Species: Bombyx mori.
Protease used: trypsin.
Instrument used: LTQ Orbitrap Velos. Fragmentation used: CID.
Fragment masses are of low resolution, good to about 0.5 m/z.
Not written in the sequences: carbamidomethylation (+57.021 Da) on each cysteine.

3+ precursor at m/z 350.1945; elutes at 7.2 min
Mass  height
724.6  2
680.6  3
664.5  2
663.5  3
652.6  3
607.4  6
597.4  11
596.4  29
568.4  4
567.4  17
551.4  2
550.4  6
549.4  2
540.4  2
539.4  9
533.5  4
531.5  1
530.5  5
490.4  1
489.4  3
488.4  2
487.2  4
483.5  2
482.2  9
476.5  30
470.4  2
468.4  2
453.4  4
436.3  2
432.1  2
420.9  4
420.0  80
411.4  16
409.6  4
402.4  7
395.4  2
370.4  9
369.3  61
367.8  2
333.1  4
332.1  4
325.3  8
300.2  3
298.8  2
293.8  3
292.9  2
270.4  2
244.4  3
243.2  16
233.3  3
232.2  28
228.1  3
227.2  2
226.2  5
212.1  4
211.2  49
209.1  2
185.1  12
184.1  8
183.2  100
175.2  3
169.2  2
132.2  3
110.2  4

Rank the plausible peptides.
PINQGGIHGR [0.99]

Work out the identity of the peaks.
a2 183.2
y8^2 420.0
y3 369.3
b2 211.2
y9^2 476.5
y6 596.4
y2 232.2
b6 567.4
y3^2 185.1
y6 M+1 597.4
y5 539.4
y3 M+1 370.4
b3 325.3
b6-NH3 550.4
b4 453.4
imm. H 110.2
b6 M+1 568.4
y1 175.2
y5^2 270.4
y6^2 298.8
b6-NH3 M+1 551.4
y5 M+1 540.4

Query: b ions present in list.
b2, b3, b4 and b6.